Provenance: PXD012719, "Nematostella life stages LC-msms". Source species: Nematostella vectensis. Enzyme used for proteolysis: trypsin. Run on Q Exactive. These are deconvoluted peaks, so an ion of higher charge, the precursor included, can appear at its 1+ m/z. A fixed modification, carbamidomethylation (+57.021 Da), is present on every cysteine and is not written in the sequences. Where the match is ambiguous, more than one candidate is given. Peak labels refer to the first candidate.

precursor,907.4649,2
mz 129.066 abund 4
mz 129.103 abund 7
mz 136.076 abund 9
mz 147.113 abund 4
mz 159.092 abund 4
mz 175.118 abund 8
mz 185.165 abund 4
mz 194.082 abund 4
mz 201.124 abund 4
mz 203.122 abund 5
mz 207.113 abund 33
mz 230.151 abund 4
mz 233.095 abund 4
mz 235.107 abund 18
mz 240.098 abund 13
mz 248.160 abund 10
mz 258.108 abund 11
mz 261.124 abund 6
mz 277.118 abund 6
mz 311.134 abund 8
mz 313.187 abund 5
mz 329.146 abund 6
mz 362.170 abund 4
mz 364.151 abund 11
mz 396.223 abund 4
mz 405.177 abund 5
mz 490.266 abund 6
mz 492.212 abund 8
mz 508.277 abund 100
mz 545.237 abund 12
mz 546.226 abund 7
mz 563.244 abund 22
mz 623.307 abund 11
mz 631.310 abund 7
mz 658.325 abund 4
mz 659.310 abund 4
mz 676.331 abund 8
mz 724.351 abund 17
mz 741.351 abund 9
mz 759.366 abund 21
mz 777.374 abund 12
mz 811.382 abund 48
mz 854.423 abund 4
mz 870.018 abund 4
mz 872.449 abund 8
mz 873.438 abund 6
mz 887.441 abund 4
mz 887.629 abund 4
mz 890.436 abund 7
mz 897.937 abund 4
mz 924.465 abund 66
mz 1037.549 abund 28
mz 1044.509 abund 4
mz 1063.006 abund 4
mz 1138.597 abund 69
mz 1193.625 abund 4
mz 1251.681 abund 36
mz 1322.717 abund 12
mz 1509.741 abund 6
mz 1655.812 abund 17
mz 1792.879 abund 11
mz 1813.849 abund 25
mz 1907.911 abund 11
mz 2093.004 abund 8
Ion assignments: 147.11 y1 +K, 248.16 y2 +T, 508.28 y4 +PY, 623.31 y5 +D, 724.35 y6 +T, 811.38 y7 +S, 924.47 y8 +L, 1037.55 y9 +I, 1138.60 y10 +T, 1251.68 y11 +L, 1322.72 y12 +A, 235.11 b2 +SF, 364.15 b3 +E, 492.21 b4 +Q, 563.24 b5 +A, 676.33 b6 +L, 777.37 b7 +T, 129.10 y1-H2O, 230.15 y2-H2O, 490.27 y4-H2O, 545.24 b5-H2O, 658.33 b6-H2O, 759.37 b7-H2O, 872.45 b8-H2O, 873.44 b8-NH3, 207.11 a2, 201.12 LS internal, 240.10 EQ-H2O internal, 258.11 EQ internal, 261.12 PY internal, 277.12 FE internal, 311.13 EQA-H2O internal, 313.19 QAL internal, 329.15 EQA internal, 362.17 PYT internal, 405.18 FEQ internal, 136.08 imm(Y)
Call: SFEQALTILSTDPYTK 99%
Calculated monoisotopic mass: 1812.9145 Da
Precursor error: +0.4 ppm
Matched intensity: 78%
Bonds covered: 13 of 15
From protein: dihydrofolate reductase (NEMVEDRAFT_v1g210271, A7SCT0)
Residues: 94-109
Stretches of unproven order: S1-F2, P13-Y14